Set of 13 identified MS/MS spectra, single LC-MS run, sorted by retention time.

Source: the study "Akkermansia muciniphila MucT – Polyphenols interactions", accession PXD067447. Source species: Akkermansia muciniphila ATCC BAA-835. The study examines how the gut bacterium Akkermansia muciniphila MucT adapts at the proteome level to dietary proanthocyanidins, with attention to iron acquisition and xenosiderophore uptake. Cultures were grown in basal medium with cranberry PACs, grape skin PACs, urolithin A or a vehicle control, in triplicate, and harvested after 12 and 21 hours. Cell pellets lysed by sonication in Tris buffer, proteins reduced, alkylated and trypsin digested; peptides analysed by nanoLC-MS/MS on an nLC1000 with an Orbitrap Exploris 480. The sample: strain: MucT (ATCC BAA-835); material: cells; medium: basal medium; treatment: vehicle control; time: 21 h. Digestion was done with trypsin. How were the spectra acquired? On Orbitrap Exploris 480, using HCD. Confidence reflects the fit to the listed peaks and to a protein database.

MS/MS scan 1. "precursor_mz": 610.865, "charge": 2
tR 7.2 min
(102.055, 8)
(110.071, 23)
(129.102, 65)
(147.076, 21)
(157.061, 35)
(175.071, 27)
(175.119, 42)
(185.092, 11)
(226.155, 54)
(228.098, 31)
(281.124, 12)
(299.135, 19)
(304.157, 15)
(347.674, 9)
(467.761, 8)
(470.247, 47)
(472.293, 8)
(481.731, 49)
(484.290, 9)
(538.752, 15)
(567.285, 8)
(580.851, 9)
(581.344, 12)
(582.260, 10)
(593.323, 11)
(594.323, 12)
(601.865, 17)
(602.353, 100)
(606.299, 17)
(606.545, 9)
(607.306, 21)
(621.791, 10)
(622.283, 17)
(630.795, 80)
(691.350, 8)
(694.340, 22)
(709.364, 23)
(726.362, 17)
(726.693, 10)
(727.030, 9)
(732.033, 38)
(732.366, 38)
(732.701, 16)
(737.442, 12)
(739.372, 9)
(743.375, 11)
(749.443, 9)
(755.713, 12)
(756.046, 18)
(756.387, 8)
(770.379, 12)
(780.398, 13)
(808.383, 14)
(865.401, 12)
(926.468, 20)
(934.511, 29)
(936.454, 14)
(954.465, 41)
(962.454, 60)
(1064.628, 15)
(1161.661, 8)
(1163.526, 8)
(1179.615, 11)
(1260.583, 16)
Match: RVVEKHPLSR
How sure: 90%
Molecular formula: C53H93N19O14
Neutral mass: 1219.715 Da
Peak assignments: 102.055 is imm(E), 110.071 is imm(H), 175.119 is y1, 472.293 is y4, 484.290 is b4, 601.865 is prec-H2O^2+, 602.353 is prec-NH3^2+, 737.442 is y6, 749.443 is b6, 1064.628 is y9

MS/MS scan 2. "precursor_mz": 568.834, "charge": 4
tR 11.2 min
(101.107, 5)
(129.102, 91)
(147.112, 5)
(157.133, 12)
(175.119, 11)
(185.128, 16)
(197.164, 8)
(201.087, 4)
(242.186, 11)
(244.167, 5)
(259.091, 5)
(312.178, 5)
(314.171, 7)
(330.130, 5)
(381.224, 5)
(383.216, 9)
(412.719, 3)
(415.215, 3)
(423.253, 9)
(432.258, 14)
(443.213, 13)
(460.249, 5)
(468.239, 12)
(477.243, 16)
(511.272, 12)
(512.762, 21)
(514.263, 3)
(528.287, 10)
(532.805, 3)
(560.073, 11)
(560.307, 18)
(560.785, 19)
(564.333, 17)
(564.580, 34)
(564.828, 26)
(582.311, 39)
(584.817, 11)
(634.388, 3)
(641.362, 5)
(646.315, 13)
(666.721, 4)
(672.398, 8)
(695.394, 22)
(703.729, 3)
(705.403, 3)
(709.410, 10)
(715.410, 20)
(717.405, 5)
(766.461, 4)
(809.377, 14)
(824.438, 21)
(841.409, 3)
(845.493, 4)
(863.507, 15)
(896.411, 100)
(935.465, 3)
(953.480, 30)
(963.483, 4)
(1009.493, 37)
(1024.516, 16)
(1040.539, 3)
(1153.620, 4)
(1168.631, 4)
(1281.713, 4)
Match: KEDIERGQVIIKPGTVKPHK
How sure: 90%
Molecular formula: C101H174N30O29
Neutral mass: 2271.307 Da
Peak assignments: 101.107 is a1, 129.102 is y1-H2O, 147.112 is y1, 381.224 is y3, 423.253 is y8-H2O^2+, 432.258 is y8^2+, 468.239 is b4-H2O, 514.263 is int. DIER, 564.333 is prec-H2O^4+, 564.580 is prec-NH3^4+, 564.828 is prec-NH3^4+ M+1, 584.817 is b10^2+, 641.362 is b11^2+, 672.398 is y18^3+, 705.403 is b12^2+, 709.410 is b19^3+, 715.410 is y19^3+, 766.461 is y7, 845.493 is y8-H2O, 863.507 is y8, 1168.631 is b10, 1281.713 is b11
Likely also present: IAEEIAQAHR (2+, m/z 569.31): 175.119 is y1, 185.128 is b2, 312.178 is y2, 314.171 is b3, 383.216 is y3, 443.213 is b4, 511.272 is y4, 582.311 is y5, 695.394 is y6, 824.438 is y7, 953.480 is y8, 963.483 is b9, 1024.516 is y9

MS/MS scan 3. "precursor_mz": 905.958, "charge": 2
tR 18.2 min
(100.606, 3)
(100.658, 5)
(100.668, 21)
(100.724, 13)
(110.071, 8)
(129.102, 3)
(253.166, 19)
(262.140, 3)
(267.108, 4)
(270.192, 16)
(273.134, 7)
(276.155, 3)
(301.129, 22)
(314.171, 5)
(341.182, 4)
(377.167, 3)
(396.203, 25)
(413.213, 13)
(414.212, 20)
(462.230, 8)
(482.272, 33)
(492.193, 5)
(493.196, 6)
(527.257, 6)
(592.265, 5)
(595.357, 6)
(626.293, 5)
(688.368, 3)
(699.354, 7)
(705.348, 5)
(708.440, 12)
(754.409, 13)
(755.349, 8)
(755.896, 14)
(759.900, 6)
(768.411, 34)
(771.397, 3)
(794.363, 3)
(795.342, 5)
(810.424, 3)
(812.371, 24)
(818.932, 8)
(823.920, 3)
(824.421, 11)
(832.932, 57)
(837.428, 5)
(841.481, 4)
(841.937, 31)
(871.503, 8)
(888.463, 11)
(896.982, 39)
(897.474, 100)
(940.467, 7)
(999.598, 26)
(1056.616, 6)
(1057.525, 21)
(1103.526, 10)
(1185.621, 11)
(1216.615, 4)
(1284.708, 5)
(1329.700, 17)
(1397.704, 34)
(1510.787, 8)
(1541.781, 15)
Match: HYLPDKPGNIVDTEGR
How sure: 90%
Molecular formula: C79H123N23O26
Neutral mass: 1809.901 Da
Peak assignments: 110.071 is imm(H), 273.134 is a2, 301.129 is b2, 341.182 is int. PDK, 396.203 is b3-H2O, 414.212 is b3, 462.230 is y4, 626.293 is b5, 699.354 is y13^2+, 755.896 is y14^2+, 771.397 is y7-H2O, 837.428 is y15^2+, 1057.525 is y10, 1185.621 is y11, 1397.704 is y13, 1510.787 is y14
Likely also present: LRPDLIYKGPMNHEK (2+, m/z 905.99): 270.192 is b2, 276.155 is y2, 413.213 is y3, 482.272 is b4, 527.257 is y4, 595.357 is b5, 708.440 is b6, 755.349 is y6, 812.371 is y7, 871.503 is b7, 940.467 is y8, 999.598 is b8, 1056.616 is b9, 1103.526 is y9, 1216.615 is y10, 1284.708 is b11, 1329.700 is y11, 1541.781 is y13

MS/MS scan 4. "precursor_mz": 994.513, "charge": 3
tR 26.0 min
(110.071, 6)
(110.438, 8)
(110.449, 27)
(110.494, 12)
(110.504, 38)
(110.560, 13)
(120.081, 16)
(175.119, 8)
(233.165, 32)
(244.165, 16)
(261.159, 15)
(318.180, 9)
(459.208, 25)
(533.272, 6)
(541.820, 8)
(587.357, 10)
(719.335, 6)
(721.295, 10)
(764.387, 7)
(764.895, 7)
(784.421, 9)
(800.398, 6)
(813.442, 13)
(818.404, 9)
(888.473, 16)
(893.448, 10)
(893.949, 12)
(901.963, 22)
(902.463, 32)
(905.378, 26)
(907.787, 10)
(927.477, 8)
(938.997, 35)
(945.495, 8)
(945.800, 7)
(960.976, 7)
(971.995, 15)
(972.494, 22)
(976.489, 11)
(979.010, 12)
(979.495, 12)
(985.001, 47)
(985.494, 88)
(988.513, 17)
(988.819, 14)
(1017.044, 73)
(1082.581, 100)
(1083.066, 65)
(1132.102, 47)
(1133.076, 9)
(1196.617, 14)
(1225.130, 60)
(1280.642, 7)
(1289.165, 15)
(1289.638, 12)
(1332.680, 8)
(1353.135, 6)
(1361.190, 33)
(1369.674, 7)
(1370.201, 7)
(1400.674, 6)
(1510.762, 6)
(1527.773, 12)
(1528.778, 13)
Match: FLGSQGEVMGVTGNTAIHLREPGEKEPK
How sure: 90%
Molecular formula: C129H209N37O42S
Neutral mass: 2980.517 Da
Peak assignments: 110.071 is imm(H), 120.081 is imm(F), 233.165 is a2, 244.165 is y2, 261.159 is b2, 318.180 is b3, 533.272 is b5, 719.335 is b7, 784.421 is y7, 800.398 is b8-H2O, 818.404 is b8, 888.473 is y16^2+, 907.787 is y26^3+, 938.997 is y17^2+, 1017.044 is y19^2+, 1132.102 is y21^2+, 1196.617 is y22^2+, 1225.130 is y23^2+, 1280.642 is y24-NH3^2+, 1289.165 is y24^2+, 1332.680 is y25^2+, 1361.190 is y26^2+, 1369.674 is b26^2+

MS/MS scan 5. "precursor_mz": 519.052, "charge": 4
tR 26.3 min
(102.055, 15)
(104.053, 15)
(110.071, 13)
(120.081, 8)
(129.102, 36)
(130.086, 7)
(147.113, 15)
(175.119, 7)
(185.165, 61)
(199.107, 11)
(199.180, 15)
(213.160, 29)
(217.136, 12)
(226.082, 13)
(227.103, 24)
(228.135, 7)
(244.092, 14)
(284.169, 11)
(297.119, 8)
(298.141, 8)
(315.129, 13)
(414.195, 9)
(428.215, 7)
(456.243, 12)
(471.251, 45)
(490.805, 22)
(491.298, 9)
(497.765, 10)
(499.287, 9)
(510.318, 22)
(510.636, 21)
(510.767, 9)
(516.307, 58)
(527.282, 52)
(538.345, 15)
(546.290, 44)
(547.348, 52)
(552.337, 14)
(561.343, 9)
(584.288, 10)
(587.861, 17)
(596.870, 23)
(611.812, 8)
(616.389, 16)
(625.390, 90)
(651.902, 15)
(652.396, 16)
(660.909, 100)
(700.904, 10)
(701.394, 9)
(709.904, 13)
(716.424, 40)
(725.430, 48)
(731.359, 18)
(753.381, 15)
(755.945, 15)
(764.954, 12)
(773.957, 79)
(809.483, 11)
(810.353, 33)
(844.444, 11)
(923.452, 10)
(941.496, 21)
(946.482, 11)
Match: LVENAPEAGVLAVRKELHK
How sure: 99%
Molecular formula: C92H157N27O27
Neutral mass: 2072.179 Da
Peak assignments: 102.055 is imm(E), 110.071 is imm(H), 129.102 is y1-H2O, 130.086 is y1-NH3, 147.113 is y1, 185.165 is a2, 199.107 is int. PE-CO, 213.160 is b2, 226.082 is int. EN-H2O, 227.103 is int. PE, 228.135 is int. AGV, 244.092 is int. EN, 284.169 is y2, 297.119 is int. ENA-H2O, 298.141 is int. APE, 315.129 is int. ENA, 414.195 is int. VENA, 456.243 is b4, 490.805 is y8^2+, 499.287 is a5, 516.307 is y14^3+, 527.282 is b5, 538.345 is y9-H2O^2+, 547.348 is y9^2+, 616.389 is y11-H2O^2+, 625.390 is y11^2+, 651.902 is y12-H2O^2+, 652.396 is y12-NH3^2+, 660.909 is y12^2+, 701.394 is b14-H2O^2+, 716.424 is y13-H2O^2+, 725.430 is y13^2+, 753.381 is b7, 764.954 is y14-H2O^2+, 773.957 is y14^2+

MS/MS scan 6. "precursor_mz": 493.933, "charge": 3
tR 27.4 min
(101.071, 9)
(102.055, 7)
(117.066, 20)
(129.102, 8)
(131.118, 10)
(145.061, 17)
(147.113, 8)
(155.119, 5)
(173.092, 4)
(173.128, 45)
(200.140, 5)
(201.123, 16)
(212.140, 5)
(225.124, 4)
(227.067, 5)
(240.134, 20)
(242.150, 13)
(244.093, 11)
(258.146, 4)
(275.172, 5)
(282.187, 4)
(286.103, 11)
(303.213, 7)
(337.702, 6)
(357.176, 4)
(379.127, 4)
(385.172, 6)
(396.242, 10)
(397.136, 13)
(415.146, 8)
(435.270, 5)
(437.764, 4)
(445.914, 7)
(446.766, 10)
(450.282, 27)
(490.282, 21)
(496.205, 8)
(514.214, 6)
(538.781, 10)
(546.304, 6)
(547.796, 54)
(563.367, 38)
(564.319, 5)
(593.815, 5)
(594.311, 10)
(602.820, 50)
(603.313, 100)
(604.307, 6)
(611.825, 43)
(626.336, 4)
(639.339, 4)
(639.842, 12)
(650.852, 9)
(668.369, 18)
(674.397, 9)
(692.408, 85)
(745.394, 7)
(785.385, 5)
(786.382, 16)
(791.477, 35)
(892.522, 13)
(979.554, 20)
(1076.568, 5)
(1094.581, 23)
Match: GSLQDSTVELFRK
How sure: 99%
Molecular formula: C64H106N18O22
Neutral mass: 1478.777 Da
Peak assignments: 101.071 is imm(Q), 102.055 is imm(E), 117.066 is a2, 129.102 is y1-H2O, 145.061 is b2, 147.113 is y1, 173.128 is int. SL-CO, 201.123 is int. SL, 240.134 is b3-H2O, 242.150 is int. LQ, 244.093 is int. QD, 258.146 is b3, 282.187 is y4^2+, 303.213 is y2, 337.702 is y5-H2O^2+, 357.176 is int. LQD, 396.242 is y6^2+, 437.764 is y7-H2O^2+, 445.914 is y11^3+, 446.766 is y7^2+, 450.282 is y3, 490.282 is y8^2+, 546.304 is int. ELFR, 547.796 is y9^2+, 563.367 is y4, 602.820 is y10-H2O^2+, 603.313 is y10-NH3^2+, 611.825 is y10^2+, 668.369 is y11^2+, 674.397 is y5-H2O, 692.408 is y5, 791.477 is y6, 892.522 is y7, 979.554 is y8, 1076.568 is y9-H2O, 1094.581 is y9

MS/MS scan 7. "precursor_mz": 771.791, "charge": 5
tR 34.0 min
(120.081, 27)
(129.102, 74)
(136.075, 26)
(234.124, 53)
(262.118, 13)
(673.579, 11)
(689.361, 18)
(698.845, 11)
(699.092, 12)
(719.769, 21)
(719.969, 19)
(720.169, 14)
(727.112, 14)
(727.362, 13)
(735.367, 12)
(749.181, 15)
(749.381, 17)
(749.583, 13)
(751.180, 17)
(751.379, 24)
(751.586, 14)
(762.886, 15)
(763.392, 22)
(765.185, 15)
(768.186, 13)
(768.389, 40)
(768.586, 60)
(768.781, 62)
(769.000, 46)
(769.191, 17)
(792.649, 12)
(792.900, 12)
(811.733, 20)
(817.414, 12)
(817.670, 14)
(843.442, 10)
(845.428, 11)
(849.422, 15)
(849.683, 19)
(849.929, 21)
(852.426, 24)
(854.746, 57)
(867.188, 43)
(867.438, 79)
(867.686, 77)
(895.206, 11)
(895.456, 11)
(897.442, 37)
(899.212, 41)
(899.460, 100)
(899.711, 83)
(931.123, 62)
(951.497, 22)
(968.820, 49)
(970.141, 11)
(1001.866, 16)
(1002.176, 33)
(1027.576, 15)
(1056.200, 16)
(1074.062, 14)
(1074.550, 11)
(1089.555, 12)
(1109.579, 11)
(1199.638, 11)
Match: NFKAEVYVLTKEEGGRHTPFFNNYRPQFYFR
How sure: 90%
Molecular formula: C181H256N48O47
Neutral mass: 3853.919 Da
Peak assignments: 120.081 is imm(F), 136.075 is imm(Y), 234.124 is a2, 262.118 is b2, 689.361 is b6, 768.186 is prec-H2O^5+, 768.389 is prec-NH3^5+, 768.586 is prec-NH3^5+ M+1, 768.781 is prec-NH3^5+ M+2, 811.733 is y19^3+, 849.929 is y12^2+, 852.426 is b7, 854.746 is y20^3+, 897.442 is y21^3+, 931.123 is y22^3+, 951.497 is b8, 968.820 is y23^3+, 1056.200 is y25^3+

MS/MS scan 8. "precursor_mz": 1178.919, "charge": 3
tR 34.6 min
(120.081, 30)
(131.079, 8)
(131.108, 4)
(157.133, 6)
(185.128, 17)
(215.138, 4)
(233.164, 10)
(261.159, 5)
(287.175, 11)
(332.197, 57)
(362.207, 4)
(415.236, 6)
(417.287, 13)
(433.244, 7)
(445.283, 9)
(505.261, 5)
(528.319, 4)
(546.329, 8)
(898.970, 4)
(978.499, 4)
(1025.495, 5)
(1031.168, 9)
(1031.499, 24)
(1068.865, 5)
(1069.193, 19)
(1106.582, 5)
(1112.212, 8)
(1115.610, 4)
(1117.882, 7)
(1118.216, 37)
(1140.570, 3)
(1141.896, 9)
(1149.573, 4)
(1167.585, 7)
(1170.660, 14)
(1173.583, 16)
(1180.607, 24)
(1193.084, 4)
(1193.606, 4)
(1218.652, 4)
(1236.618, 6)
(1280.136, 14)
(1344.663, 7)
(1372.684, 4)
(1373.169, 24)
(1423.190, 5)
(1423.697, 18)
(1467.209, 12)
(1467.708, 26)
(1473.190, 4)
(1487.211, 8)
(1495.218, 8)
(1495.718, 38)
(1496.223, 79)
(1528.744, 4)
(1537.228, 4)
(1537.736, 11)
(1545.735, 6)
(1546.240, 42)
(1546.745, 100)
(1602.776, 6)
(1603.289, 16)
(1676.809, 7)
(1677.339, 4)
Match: LAFITGSTGESSSMQLEERKEIYSAWKEASAK
How sure: 90%
Molecular formula: C154H244N40O53S
Neutral mass: 3533.735 Da
Peak assignments: 120.081 is imm(F), 157.133 is a2, 185.128 is b2, 287.175 is y3-H2O, 332.197 is b3, 362.207 is int. FIT, 417.287 is a4, 433.244 is int. AFIT, 445.283 is b4, 505.261 is y5, 528.319 is b5-H2O, 546.329 is b5, 1140.570 is y10, 1236.618 is y11-NH3, 1423.190 is y25^2+, 1495.218 is y27^2+, 1537.228 is y28-NH3^2+, 1537.736 is y28-NH3^2+ M+1, 1545.735 is y28^2+

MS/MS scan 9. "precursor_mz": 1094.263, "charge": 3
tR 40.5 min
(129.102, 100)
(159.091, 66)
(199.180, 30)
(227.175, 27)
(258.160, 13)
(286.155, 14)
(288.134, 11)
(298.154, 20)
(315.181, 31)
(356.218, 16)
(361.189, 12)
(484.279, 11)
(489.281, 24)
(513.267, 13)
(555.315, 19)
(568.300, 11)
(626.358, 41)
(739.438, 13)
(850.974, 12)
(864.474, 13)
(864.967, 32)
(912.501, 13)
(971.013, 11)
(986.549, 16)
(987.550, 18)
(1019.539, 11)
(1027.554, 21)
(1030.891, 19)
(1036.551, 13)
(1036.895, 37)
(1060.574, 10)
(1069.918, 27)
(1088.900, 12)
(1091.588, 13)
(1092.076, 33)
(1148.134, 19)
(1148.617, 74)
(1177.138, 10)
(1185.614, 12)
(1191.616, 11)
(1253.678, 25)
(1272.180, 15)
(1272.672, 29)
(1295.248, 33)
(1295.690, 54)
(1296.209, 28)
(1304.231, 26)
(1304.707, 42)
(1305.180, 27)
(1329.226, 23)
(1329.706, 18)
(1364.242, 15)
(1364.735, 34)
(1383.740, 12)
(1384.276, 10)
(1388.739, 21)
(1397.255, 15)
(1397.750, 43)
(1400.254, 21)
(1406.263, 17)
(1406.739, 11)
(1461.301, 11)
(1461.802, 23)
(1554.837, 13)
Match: LLEQAALSCPVKHSLHPDIEIPITWKWVG
How sure: 90%
Molecular formula: C153H238N38O40S
Neutral mass: 3279.767 Da
Peak assignments: 159.091 is imm(W), 199.180 is a2, 227.175 is b2, 356.218 is b3, 361.189 is y3, 484.279 is b4, 489.281 is y4, 555.315 is b5, 568.300 is int. PDIEI, 626.358 is b6, 739.438 is b7, 864.474 is b16^2+, 986.549 is y8, 987.550 is y8 M+1, 1091.588 is b20^2+, 1148.134 is b21^2+, 1253.678 is b12

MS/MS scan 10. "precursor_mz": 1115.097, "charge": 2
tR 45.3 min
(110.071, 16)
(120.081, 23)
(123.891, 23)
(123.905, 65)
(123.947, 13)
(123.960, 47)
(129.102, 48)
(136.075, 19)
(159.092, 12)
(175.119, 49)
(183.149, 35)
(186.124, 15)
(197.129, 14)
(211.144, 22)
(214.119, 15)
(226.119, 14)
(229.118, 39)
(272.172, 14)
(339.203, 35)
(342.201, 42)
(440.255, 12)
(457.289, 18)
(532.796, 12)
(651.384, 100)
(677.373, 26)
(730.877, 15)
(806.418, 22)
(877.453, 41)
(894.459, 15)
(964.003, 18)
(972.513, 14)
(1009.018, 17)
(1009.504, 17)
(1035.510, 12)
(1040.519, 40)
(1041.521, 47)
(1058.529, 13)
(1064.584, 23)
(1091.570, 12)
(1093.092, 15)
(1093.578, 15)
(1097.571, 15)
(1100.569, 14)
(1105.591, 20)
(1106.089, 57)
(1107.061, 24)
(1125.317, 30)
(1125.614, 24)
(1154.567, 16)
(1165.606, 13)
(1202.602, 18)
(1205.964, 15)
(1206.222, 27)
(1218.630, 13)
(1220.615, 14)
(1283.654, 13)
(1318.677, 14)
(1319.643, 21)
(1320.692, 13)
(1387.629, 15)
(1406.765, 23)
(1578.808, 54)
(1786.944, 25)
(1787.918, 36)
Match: LTAPGSPLLEADRAADYILSR
How sure: 90%
Molecular formula: C98H161N27O32
Neutral mass: 2228.179 Da
Peak assignments: 136.075 is imm(Y), 175.119 is y1, 197.129 is b2-H2O, 226.119 is int. APG, 440.255 is b5, 651.384 is y5, 964.003 is y18-NH3^2+, 972.513 is y18^2+, 1064.584 is y9, 1106.089 is prec-H2O^2+, 1165.606 is b12, 1578.808 is b16

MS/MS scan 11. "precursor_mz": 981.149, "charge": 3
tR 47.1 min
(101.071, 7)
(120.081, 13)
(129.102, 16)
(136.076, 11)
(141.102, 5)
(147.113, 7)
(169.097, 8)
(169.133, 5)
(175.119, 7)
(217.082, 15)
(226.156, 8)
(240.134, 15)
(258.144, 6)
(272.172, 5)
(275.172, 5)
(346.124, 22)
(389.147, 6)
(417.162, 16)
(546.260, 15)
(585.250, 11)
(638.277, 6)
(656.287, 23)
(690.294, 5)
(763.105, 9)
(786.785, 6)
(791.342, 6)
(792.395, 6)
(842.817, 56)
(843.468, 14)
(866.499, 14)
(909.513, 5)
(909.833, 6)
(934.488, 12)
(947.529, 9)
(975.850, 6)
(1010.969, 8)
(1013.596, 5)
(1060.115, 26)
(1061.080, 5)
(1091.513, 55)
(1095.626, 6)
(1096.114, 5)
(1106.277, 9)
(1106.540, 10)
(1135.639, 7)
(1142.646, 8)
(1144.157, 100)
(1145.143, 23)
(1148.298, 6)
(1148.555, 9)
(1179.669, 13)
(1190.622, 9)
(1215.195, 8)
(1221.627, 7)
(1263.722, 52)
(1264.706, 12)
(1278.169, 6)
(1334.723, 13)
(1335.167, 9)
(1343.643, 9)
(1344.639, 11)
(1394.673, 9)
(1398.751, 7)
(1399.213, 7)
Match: MEQLGMTPVLQGYVGFVPSDFQENVR
How sure: 90%
Molecular formula: C131H201N33O40S2
Neutral mass: 2940.425 Da
Peak assignments: 101.071 is imm(Q), 120.081 is imm(F), 136.076 is imm(Y), 175.119 is y1, 389.147 is b3, 546.260 is y9^2+, 690.294 is b6, 791.342 is b7, 792.395 is y6, 1091.513 is y9, 1394.673 is y12
Likely also present: SEEAPAAPAPKPDDVVLLEQIRDILQK (3+, m/z 981.53): 147.113 is y1, 217.082 is b2, 275.172 is y2, 346.124 is b3, 417.162 is b4, 585.250 is b6, 656.287 is b7, 1142.646 is y9

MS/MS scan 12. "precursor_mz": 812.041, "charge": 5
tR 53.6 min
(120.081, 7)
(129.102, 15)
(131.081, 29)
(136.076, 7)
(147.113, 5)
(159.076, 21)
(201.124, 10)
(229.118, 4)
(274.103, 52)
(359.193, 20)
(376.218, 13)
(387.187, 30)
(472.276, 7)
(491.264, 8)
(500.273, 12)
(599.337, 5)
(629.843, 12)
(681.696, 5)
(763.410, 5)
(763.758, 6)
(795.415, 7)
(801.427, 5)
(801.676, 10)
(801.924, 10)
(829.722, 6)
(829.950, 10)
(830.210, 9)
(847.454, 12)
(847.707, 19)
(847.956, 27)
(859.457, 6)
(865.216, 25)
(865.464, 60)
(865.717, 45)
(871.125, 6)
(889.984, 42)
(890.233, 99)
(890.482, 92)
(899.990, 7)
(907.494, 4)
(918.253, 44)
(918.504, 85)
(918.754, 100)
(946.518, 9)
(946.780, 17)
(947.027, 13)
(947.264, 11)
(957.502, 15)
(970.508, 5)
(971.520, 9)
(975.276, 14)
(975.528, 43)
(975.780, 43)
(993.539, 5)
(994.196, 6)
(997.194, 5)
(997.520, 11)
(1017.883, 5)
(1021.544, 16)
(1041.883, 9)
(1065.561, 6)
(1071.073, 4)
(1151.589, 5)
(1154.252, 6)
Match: SADIIVAAIGRPAFVTADFVKDGAVVVDVGINRVEDASAK
How sure: 90%
Molecular formula: C180H295N49O57
Neutral mass: 4055.169 Da
Peak assignments: 120.081 is imm(F), 129.102 is y1-H2O, 131.081 is a2, 147.113 is y1, 159.076 is b2, 201.124 is y2-NH3, 274.103 is b3, 359.193 is y4-NH3, 376.218 is y4, 387.187 is b4, 472.276 is a5, 500.273 is b5, 599.337 is b6, 629.843 is y12^2+, 763.410 is y22^3+, 899.990 is y18^2+, 957.502 is y19^2+, 997.194 is y29^3+, 997.520 is y29^3+ M+1, 1021.544 is y20^2+, 1071.073 is y21^2+

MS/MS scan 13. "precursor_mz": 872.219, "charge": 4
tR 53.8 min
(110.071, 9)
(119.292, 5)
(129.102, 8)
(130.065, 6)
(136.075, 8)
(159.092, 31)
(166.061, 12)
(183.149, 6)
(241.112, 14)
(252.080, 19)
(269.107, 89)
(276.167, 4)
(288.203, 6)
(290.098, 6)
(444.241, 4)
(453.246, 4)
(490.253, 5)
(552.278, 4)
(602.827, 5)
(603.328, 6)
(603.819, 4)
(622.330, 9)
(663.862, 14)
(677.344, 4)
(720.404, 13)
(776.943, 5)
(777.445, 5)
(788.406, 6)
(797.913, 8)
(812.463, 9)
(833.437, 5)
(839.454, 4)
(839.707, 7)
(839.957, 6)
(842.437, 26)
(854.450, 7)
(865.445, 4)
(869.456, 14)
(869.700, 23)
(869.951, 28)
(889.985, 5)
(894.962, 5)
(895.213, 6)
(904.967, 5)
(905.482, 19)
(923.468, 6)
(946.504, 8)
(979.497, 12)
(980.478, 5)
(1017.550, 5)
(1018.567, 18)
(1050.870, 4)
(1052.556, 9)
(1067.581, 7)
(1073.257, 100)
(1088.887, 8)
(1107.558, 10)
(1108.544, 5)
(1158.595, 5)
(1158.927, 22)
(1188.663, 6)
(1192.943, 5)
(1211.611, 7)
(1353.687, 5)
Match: MHPAVEQIRQYLQLIALQFVQHPEQAELR
How sure: 90%
Molecular formula: C157H249N45O43S
Neutral mass: 3484.847 Da
Peak assignments: 110.071 is imm(H), 136.075 is imm(Y), 241.112 is a2, 269.107 is b2, 288.203 is y2, 490.253 is y8^2+, 603.819 is y10^2+, 677.344 is b11^2+, 797.913 is b13^2+, 833.437 is y14^2+, 839.454 is y28^4+, 839.707 is y28^4+ M+1, 839.957 is y28^4+ M+2, 842.437 is y7, 854.450 is b14^2+, 889.985 is y15^2+, 946.504 is b16^2+, 979.497 is y8, 1073.257 is y27^3+, 1107.558 is y9, 1353.687 is b11